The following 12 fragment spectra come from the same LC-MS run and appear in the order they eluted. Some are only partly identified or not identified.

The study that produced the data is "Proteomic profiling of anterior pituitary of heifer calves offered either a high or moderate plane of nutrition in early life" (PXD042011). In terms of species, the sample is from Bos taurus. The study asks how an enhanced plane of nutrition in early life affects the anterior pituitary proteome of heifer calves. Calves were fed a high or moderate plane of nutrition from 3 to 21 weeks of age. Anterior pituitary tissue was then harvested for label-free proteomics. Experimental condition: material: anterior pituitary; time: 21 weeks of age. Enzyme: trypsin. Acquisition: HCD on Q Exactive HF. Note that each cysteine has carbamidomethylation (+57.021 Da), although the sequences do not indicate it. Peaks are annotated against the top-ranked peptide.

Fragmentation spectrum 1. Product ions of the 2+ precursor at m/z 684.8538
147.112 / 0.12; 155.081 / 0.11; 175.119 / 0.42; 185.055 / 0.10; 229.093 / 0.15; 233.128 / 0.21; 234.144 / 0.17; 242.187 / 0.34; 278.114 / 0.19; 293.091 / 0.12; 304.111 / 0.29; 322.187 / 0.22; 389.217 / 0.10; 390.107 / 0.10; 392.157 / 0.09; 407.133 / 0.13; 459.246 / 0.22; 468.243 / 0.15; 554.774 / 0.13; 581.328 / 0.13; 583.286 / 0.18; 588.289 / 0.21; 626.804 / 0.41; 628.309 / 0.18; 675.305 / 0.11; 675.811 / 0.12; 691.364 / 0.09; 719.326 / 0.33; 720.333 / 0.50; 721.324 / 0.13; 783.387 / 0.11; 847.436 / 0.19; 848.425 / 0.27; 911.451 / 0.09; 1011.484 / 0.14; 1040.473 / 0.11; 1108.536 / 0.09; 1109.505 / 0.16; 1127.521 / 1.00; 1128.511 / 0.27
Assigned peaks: 147.112 y1, 234.144 y2, 242.187 b2, 468.243 y4, 581.328 y5, 628.309 y11^2, 783.387 y7, 911.451 y8, 1109.505 y10-H2O, 1127.521 y10
Interpretation: IKSEQSDLSFSK, 0.99
Matched intensity: 30%; Bond coverage: 8 of 11; Precursor neutral mass: 1367.693 Da

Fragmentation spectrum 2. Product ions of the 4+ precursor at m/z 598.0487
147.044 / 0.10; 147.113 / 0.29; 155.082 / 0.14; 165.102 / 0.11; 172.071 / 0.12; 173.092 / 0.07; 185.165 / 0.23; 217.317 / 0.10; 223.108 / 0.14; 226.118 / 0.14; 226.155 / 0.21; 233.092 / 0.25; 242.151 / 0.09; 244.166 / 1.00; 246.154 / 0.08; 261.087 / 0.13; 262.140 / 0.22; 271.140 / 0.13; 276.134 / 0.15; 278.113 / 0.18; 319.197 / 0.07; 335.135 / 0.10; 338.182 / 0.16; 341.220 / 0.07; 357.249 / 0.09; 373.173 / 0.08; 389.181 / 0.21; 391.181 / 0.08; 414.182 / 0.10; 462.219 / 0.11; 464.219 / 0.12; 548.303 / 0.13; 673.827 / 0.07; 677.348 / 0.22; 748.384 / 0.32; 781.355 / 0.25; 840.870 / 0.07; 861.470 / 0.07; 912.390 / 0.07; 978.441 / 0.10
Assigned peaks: 147.113 y1, 173.092 a2, 319.197 y3, 548.303 y5, 677.348 y6, 748.384 y7, 861.470 y8
Interpretation: EAFTVHLKPDENM(ox)IAETQATK, 0.90
Matched intensity: 18%; Bond coverage: 6 of 20; Precursor neutral mass: 2388.166 Da

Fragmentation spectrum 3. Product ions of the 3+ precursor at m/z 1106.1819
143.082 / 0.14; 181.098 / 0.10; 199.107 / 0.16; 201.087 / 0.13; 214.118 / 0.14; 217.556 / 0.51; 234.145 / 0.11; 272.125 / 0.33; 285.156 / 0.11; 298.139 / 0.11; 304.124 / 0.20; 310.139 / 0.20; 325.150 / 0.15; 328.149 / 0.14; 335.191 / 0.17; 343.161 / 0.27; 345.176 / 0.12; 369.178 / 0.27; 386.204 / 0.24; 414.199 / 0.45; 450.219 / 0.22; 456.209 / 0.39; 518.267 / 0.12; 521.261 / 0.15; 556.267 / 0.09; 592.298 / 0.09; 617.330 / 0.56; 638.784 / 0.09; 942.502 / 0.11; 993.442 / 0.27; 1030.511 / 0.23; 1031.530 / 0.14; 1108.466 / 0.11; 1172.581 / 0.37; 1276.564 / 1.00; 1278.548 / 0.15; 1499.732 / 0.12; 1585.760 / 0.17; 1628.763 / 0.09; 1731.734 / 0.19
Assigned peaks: 143.082 b2, 181.098 internal-PT-H2O, 199.107 internal-PT, 201.087 internal-AE, 234.145 y2, 272.125 b3, 310.139 internal-TEP-H2O, 325.150 b4-H2O, 328.149 internal-TEP, 335.191 y3, 343.161 b4, 369.178 internal-EAAP, 386.204 a5, 414.199 b5, 450.219 y4, 456.209 internal-PTEQ, 521.261 y5, 592.298 y6, 617.330 internal-PPPPEV, 638.784 y13^2, 993.442 y10, 1030.511 b11, 1108.466 y11, 1276.564 y13, 1585.760 b16, 1731.734 y17
Interpretation: AAEAAPPPPEVPVETEPTEQPADGSEQAADTSK, 0.90
Matched intensity: 73%; Bond coverage: 14 of 32; Precursor neutral mass: 3315.524 Da

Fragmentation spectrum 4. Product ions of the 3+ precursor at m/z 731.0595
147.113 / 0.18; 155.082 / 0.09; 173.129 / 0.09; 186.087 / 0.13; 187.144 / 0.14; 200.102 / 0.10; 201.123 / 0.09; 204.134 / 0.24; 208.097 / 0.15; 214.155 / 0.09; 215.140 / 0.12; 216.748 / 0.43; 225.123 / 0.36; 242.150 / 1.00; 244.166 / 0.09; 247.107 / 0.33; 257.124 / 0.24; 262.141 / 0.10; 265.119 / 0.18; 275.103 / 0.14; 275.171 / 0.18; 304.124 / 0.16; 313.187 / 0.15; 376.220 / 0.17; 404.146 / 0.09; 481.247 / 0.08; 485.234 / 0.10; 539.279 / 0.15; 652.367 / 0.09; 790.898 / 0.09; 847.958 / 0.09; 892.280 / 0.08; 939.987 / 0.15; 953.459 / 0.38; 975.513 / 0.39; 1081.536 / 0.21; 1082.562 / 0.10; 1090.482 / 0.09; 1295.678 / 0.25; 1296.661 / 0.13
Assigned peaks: 147.113 y1, 173.129 internal-VT-CO, 186.087 internal-GQ, 187.144 internal-TL-CO, 200.102 internal-QA, 201.123 internal-VT, 204.134 y2, 214.155 a2, 215.140 internal-TL, 225.123 b2-NH3, 242.150 b2, 247.107 internal-YT-H2O, 257.124 internal-QAG, 265.119 internal-YT, 275.171 y3, 313.187 b3, 376.220 y4, 539.279 y5, 652.367 y6, 939.987 y18^2, 953.459 y9, 975.513 y19^2, 1295.678 y12
Interpretation: IQAGQIDAVTLKGEDIYTAGK, 0.99
Matched intensity: 70%; Bond coverage: 10 of 20; Precursor neutral mass: 2190.157 Da

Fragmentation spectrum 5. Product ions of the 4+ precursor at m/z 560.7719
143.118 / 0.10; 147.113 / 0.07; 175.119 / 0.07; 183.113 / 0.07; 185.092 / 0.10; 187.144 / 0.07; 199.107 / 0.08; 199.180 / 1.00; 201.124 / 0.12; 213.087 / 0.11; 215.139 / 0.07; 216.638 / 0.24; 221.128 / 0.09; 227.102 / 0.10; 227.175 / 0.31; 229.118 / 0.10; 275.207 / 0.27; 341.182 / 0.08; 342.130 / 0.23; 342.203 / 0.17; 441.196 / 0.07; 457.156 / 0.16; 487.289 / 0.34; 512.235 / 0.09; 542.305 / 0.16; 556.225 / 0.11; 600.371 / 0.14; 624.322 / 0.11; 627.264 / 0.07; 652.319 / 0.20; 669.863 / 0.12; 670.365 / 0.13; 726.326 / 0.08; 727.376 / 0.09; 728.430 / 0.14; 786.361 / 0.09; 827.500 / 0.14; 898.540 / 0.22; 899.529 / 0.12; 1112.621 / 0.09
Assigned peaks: 175.119 y1, 624.322 a6, 652.319 b6, 786.361 y7
Interpretation: SRGFGFITFTNPEHASNAMR, 0.60
Precursor neutral mass: 2239.058 Da
Further peaks fit a co-eluting peptide: LLDPEDVAVQLPDKK (3+), giving 147.113 y1, 227.175 b2, 275.207 y2, 342.203 b3, 487.289 y4, 600.371 y5, 728.430 y6, 827.500 y7, 898.540 y8

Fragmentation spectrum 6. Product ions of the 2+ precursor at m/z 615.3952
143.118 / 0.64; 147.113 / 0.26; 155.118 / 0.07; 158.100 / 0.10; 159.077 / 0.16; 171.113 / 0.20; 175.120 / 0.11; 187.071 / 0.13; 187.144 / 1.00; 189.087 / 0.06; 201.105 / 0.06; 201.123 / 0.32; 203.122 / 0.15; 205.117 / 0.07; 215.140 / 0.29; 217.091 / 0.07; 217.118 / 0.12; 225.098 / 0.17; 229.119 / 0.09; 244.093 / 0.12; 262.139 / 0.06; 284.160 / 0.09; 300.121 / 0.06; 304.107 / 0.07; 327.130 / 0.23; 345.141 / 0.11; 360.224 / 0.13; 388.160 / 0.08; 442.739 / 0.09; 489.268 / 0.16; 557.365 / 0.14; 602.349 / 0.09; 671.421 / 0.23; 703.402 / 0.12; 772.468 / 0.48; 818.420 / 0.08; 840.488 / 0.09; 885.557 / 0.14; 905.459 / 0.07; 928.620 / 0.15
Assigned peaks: 147.113 y1, 189.087 b2, 284.160 b3-H2O, 928.620 y9
Interpretation: STISLLVAGLKK, 0.90
Matched intensity: 8%; Bond coverage: 3 of 11; Precursor neutral mass: 1228.776 Da
Further peaks fit a co-eluting peptide: DAGTITGLNVLR (2+), giving 175.120 y1, 187.071 b2, 244.093 b3, 345.141 b4, 671.421 y6, 772.468 y7, 885.557 y8

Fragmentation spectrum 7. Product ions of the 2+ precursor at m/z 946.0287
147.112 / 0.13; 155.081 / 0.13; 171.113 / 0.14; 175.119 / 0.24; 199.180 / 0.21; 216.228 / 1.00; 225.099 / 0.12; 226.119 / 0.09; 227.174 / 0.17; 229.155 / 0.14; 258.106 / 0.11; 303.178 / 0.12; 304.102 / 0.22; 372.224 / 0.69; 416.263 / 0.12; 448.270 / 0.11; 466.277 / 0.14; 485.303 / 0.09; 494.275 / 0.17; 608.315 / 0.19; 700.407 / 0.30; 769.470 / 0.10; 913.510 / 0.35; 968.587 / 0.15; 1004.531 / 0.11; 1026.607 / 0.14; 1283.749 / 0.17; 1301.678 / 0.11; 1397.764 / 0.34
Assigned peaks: 171.113 b2, 175.119 y1, 303.178 y2, 416.263 y3, 466.277 a5, 494.275 b5, 608.315 b6, 700.407 y6, 913.510 y8, 1026.607 y9, 1283.749 y12, 1397.764 y13
Interpretation: GLVSHNGSLINVGNLLQR, 0.99
Matched intensity: 40%; Bond coverage: 9 of 17; Precursor neutral mass: 1890.043 Da

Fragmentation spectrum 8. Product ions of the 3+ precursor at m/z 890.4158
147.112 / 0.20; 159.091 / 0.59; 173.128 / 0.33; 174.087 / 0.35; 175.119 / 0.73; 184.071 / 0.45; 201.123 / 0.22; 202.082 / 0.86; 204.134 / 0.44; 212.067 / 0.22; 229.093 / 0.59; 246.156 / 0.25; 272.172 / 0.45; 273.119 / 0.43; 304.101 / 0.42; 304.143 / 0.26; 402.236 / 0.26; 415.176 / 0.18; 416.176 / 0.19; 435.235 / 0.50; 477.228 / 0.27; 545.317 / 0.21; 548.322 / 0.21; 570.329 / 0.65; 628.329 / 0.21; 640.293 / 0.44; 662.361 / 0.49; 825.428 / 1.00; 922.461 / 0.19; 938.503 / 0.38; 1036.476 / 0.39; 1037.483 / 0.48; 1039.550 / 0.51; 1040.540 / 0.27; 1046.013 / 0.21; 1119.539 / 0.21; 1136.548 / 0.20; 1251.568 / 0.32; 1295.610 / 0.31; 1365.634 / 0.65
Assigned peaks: 147.112 y1, 174.087 a2, 184.071 b2-H2O, 202.082 b2, 204.134 y2, 273.119 b3, 477.228 y5, 640.293 y6, 1295.610 y12
Interpretation: NSACFACILLSHGEENLIYGTDGK, 0.90
Matched intensity: 24%; Bond coverage: 7 of 23; Precursor neutral mass: 2668.226 Da
Further peaks fit a co-eluting peptide: SLDNVVYKPWQYHAVTDTECLTLYNIYPR (4+), giving 175.119 y1, 201.123 b2, 272.172 y2, 435.235 y3, 548.322 y4, 628.329 b6, 662.361 y5, 825.428 y6, 938.503 y7, 1039.550 y8

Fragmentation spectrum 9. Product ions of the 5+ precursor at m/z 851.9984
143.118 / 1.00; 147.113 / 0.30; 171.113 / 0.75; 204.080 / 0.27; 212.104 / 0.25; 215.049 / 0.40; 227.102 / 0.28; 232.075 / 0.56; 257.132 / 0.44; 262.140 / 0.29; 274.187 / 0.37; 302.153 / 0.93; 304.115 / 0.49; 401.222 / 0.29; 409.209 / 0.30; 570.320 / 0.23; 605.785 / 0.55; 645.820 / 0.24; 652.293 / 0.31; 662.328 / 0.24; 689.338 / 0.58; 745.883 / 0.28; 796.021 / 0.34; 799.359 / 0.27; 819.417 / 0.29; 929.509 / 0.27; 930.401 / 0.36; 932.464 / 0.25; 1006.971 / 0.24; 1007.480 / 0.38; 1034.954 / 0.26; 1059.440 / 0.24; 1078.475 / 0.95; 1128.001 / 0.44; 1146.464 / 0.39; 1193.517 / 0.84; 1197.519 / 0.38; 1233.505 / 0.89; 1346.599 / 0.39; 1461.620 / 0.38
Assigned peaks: 204.080 a2, 232.075 b2, 274.187 y2, 645.820 y11^2, 689.338 y12^2, 745.883 y13^2, 819.417 y14^2, 932.464 y16^2
Interpretation: ACADGGANHLYDVTEGERESFLPEFISGDFDSIRPEVR, 0.60
Precursor neutral mass: 4254.956 Da

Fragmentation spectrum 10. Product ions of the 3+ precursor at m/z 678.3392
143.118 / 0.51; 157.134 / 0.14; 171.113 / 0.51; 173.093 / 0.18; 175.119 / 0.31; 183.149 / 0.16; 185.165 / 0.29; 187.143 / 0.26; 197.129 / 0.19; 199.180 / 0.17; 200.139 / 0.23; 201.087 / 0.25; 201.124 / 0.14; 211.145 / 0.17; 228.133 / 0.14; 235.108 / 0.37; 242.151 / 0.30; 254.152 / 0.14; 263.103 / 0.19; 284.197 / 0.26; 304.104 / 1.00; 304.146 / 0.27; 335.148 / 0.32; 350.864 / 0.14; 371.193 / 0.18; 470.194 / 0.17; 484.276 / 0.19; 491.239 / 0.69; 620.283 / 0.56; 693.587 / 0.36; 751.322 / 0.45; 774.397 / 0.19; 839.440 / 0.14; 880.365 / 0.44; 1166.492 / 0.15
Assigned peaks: 143.118 a2, 171.113 b2, 173.093 internal-TA, 175.119 y1, 201.087 internal-AE, 242.151 b3, 284.197 internal-LGL, 335.148 y2, 371.193 b4, 484.276 b5, 491.239 y4, 620.283 y5, 751.322 y6, 880.365 y7
Interpretation: GLAELGLVLDTAEMEGVCR, 0.99
Matched intensity: 51%; Bond coverage: 10 of 18; Precursor neutral mass: 2031.996 Da

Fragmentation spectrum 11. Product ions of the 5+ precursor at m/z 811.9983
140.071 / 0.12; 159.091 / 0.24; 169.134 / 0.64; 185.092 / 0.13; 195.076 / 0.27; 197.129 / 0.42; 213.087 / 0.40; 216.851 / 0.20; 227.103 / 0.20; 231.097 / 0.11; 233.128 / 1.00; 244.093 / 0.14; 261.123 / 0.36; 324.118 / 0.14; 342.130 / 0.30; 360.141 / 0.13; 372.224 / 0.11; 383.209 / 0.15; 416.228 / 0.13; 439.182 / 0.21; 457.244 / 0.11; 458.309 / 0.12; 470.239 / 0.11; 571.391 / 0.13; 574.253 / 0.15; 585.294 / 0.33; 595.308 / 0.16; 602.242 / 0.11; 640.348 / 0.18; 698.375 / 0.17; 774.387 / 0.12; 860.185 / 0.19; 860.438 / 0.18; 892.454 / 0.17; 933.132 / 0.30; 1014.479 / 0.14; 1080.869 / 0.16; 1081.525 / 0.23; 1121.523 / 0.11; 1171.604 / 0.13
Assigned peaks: 159.091 imm W, 213.087 b2-H2O, 231.097 b2, 342.130 b3-H2O, 360.141 b3, 383.209 internal-PVW, 439.182 b4-H2O, 457.244 internal-PYPV, 470.239 internal-PVWS, 585.294 y4, 595.308 y14^3, 602.242 b5-H2O, 640.348 internal-PVWSGL, 698.375 y5, 892.454 y14^2, 933.132 y23^3, 1080.869 y27^3
Interpretation: ETEPYPVWSGLPSLQTKDEDARYSAFYNLLHCLR, 0.60
Precursor neutral mass: 4054.955 Da

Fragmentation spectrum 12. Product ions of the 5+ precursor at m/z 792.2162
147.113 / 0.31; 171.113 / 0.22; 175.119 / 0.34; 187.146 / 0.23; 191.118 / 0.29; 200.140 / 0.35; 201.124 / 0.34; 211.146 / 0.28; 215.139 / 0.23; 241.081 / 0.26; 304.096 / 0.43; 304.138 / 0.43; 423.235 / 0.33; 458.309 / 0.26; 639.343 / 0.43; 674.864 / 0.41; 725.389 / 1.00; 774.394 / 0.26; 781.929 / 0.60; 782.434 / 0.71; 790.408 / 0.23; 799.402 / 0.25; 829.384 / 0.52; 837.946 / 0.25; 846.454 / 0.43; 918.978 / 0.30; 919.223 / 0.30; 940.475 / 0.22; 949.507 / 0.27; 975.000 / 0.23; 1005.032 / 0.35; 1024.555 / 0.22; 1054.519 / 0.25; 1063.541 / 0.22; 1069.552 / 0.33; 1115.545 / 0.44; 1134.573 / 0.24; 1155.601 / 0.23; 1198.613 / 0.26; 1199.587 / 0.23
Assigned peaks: 175.119 y1, 423.235 y3, 639.343 y10^2, 674.864 y11^2, 725.389 y12^2, 781.929 y13^2, 782.434 y13^2 13C, 975.000 y16^2, 1005.032 b17^2, 1069.552 b18^2, 1115.545 b10
Interpretation: SAKPSRPEFDWRDPLLLEEQLTADEILIRDTFR, 0.90
Matched intensity: 38%; Bond coverage: 9 of 32; Precursor neutral mass: 3956.045 Da